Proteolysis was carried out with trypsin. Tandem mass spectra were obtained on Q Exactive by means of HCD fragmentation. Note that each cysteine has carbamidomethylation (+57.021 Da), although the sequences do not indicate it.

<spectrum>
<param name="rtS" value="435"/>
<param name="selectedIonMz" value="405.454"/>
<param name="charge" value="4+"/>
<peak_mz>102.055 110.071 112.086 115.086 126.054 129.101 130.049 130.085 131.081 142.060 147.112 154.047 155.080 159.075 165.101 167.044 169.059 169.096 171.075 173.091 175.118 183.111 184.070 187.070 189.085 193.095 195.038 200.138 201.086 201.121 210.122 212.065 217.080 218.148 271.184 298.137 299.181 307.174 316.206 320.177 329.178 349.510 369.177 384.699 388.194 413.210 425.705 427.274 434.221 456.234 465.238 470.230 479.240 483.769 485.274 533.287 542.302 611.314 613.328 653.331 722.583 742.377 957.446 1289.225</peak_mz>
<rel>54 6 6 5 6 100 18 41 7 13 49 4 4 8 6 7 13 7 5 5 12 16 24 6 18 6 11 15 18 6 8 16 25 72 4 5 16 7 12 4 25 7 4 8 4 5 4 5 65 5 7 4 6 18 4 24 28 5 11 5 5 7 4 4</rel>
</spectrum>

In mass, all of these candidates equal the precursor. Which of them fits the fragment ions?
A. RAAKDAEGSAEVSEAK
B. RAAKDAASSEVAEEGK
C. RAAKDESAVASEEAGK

RAAKDAEGSAEVSEAK, choice A. b and y ions matched in the spectrum: 10 for A, 5 for B and 4 for C.

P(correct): 99%
Peak annotations:
102.055  imm(E)
112.086  imm(R-17)
129.101  y1-18
130.085  y1-17
147.112  y1
200.138  y2-18
201.121  y2-17
218.148  y2
271.184  a3
299.181  b3
307.174  b6(2+)
329.178  y3-18
427.274  b4
434.221  y4
470.230  b10-18(2+)
479.240  b10(2+)
533.287  y5
542.302  b5
742.377  b7